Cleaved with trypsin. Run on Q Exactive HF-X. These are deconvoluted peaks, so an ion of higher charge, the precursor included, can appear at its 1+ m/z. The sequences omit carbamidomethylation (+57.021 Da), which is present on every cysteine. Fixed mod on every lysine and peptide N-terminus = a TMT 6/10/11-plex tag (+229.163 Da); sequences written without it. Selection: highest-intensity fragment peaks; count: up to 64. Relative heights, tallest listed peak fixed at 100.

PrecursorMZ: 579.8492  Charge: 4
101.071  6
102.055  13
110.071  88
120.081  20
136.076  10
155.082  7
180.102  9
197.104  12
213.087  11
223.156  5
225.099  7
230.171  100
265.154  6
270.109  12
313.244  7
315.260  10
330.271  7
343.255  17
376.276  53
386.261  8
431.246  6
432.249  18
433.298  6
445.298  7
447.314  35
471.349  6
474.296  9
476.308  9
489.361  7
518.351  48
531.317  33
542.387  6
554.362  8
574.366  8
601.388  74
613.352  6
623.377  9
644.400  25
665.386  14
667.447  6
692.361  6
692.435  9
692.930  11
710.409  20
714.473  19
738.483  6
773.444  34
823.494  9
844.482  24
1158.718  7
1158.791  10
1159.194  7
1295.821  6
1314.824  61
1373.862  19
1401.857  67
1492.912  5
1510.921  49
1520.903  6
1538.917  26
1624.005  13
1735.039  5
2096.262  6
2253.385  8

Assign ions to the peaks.
376.276: y1, 447.314: y2, 518.351: y3, 665.386: y4, 343.255: b1, 474.296: b2, 531.317: b3, 644.400: b4, 773.444: b5, 844.482: b6, 1314.824: b8, 1401.857: b9, 1538.917: b10, 601.388: y4-64, 714.473: y5-64, 1295.821: y8-64, 1520.903: b10-18, 1735.039: b12-64, 315.260: a1, 1373.862: a9, 1510.921: a10, 197.104: SH-28 internal, 225.099: SH internal, 445.298: KS internal, 471.349: LK internal, 542.387: ALK internal, 102.055: imm E, 110.071: imm H, 230.171: tag ion

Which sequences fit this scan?
LMGLEALKSHIM[Oxidation]AAK (99%)

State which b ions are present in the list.
b1, b2, b3, b4, b5, b6, b8, b9 and b10.

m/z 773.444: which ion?
m/z: 773.444 | Ion: b5 | Description: the first 5 residues (LMGLE), charge 1+

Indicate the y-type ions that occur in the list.
y1, y2, y3 and y4.